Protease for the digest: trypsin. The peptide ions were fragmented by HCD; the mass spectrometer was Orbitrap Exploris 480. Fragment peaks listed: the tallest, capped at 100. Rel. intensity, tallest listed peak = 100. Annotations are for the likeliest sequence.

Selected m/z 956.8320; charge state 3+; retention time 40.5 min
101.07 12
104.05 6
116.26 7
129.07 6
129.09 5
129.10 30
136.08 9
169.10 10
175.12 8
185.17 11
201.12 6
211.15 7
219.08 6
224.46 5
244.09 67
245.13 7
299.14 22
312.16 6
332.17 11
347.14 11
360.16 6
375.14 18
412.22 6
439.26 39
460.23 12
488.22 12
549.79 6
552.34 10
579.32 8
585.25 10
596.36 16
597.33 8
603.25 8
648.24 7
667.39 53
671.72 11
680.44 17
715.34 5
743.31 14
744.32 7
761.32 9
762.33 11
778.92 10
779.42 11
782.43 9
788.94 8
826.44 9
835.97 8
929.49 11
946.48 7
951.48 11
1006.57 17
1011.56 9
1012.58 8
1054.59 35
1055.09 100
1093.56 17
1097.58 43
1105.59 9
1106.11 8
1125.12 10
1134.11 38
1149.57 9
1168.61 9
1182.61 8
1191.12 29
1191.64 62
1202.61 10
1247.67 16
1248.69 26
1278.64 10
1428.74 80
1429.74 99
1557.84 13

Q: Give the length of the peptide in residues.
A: It contains 28 residues.

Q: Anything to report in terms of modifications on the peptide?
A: Modifications to report: none.

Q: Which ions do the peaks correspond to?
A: {"y1": 175.12, "y6": 596.36, "y7": 667.39, "y8": 782.43, "y9": 929.49, "y11": 1097.58, "y12": 1168.61, "y14": 1428.74, "y15^2": 778.92, "y20^2": 1054.59, "y23^2": 1191.12, "y24^2": 1247.67, "b2": 129.07, "b3": 244.09, "b4": 375.14, "b5": 488.22, "b6": 603.25, "b8": 761.32, "y6-NH3": 579.32, "y22-NH3^2": 1125.12, "y23-NH3^2": 1182.61, "b6-H2O": 585.25, "b8-H2O": 743.31, "a2": 101.07, "a4": 347.14, "a5": 460.23, "AP internal": 169.10, "PL internal": 211.15, "PYA internal": 332.17, "DML internal": 360.16, "PLLD internal": 439.26, "PLLDI internal": 552.34, "PLLDIK internal": 680.44, "imm. M": 104.05, "imm. Y": 136.08, "y15^2+i": 779.42, "y14+i": 1429.74}

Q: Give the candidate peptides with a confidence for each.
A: GADMLDGTPLLDIKPYAPAFDAPAGPVR
Estimated probability: 0.99

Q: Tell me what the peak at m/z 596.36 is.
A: The ion at m/z 596.36 is y6, corresponding to the last 6 residues (PAGPVR), charge 1+.

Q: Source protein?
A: tRNA (N6-threonylcarbamoyladenosine(37)-N6)-methyltransferase TrmO (tsaA, A0A4P6HP69, Solidesulfovibrio carbinolicus), residues 116 to 143.

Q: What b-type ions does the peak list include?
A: b2, b3, b4, b5, b6 and b8.

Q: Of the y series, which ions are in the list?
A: y1, y6, y7, y8, y9, y11, y12, y14, y15, y20, y23 and y24.